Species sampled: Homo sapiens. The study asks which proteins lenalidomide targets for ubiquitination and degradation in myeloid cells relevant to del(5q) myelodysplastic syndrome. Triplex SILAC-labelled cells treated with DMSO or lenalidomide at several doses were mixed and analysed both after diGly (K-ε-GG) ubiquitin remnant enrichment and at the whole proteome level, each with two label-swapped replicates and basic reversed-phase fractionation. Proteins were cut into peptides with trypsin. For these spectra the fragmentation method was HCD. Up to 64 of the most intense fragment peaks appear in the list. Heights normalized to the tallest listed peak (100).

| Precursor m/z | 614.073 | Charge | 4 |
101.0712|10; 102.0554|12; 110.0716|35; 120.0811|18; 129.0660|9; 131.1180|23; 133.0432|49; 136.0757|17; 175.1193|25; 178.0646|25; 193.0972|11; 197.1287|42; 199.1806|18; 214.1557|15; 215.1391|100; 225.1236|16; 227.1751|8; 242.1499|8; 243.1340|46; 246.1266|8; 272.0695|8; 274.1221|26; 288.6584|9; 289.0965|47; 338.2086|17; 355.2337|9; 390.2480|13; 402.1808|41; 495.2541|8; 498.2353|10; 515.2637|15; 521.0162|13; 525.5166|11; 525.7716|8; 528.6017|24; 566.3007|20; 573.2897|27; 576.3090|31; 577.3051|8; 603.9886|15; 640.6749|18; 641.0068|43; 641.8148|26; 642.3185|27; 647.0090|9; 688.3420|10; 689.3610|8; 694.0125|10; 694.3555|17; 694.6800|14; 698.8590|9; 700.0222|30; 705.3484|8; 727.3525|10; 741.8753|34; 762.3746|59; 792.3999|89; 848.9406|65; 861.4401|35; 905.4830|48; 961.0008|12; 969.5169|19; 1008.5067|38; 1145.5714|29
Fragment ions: 101.0712 immonium Q; 102.0554 a1; 110.0716 immonium H; 120.0811 immonium F; 133.0432 immonium C(cam); 175.1193 y1; 199.1806 internal LL-CO; 214.1557 internal QL-CO; 215.1391 a2; 225.1236 b2-H2O; 227.1751 internal LL; 242.1499 internal QL; 243.1340 b2; 246.1266 internal LC[+57.0215]-CO; 274.1221 internal LC[+57.0215]; 288.6584 y5²⁺; 289.0965 internal C[+57.0215]Q; 338.2086 b3-H2O; 355.2337 internal QLL; 390.2480 y3; 402.1808 internal LC[+57.0215]Q; 498.2353 b4-H2O; 515.2637 internal LLC[+57.0215]Q; 528.6017 y14³⁺; 566.3007 y15³⁺; 573.2897 y10²⁺; 576.3090 y5; 603.9886 y16³⁺; 641.8148 y11²⁺; 642.3185 y11²⁺ 13C; 689.3610 y12-H2O²⁺; 700.0222 y18³⁺; 705.3484 y6; 741.8753 y13²⁺; 762.3746 y7; 792.3999 y14²⁺; 848.9406 y15²⁺; 861.4401 y8; 905.4830 y16²⁺; 961.0008 y17-NH3²⁺; 969.5169 y17²⁺; 1008.5067 y9; 1145.5714 y10
Likeliest peptide: ELLC[+57.0215]QLLTSLHHFVGEGESKR (prob. 0.99)
Modifications: carbamidomethylation on C4
Chemical formula: C107H173N31O33S
Calculated monoisotopic mass: 2452.2533 Da
Explained intensity: 79%
Protein: Midasin (MDN1, Q9NU22)
Residues: 3192-3212
Organism: Homo sapiens
Measured neutral mass: 2452.263 Da
Residues whose order the peaks leave open: E1-L2, S9-L10, G17-E18, S19-K20